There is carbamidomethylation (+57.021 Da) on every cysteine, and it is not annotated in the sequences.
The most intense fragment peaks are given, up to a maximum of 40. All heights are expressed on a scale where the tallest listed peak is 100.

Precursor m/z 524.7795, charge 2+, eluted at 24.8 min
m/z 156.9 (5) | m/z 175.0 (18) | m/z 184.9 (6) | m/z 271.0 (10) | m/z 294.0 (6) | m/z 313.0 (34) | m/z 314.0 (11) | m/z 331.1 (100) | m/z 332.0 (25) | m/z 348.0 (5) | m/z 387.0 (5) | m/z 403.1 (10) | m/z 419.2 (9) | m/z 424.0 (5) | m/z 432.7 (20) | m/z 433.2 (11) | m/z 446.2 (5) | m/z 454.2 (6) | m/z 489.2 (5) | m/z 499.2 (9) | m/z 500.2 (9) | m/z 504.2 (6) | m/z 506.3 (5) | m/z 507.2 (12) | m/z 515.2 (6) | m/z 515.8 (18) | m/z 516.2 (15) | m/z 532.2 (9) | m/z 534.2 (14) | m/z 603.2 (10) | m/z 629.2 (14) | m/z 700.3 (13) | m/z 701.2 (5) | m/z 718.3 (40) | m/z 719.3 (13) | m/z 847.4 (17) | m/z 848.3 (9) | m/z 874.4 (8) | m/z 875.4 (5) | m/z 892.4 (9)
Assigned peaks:
175.0,y1
313.0,y2-H2O
331.1,y2
332.0,b3
403.1,b4
432.7,y7 2+
446.2,y3
489.2,y8 2+
499.2,y4-H2O
504.2,a5
515.8,precursor-H2O 2+
532.2,b5
603.2,b6
629.2,y5-NH3
700.3,b7-H2O or y6-NH3
718.3,b7
719.3,b7 iso1
847.4,y7-NH3
848.3,y7-NH3 iso1
874.4,b8
875.4,b8 iso1
Proposed sequence: AIFAEADRR 99%
Modifications: none; Intensity explained: 72%; Cleavages seen: 8 of 8; Source protein: Small ribosomal subunit protein uS4 (rpsD, B5ZRF1); Position in protein: 72-80; Residues whose order the peaks leave open: none

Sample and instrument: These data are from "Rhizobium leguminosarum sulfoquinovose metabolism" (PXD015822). In terms of species, the sample is from Rhizobium cf. leguminosarum. The sample: material: whole cell lysate; treatment: sulfoquinovose. Enzymatic digestion was performed using trypsin. The instrument was LTQ Orbitrap Elite, and the fragmentation method was CID. Fragments were measured at unit resolution, so match them within 0.5 m/z.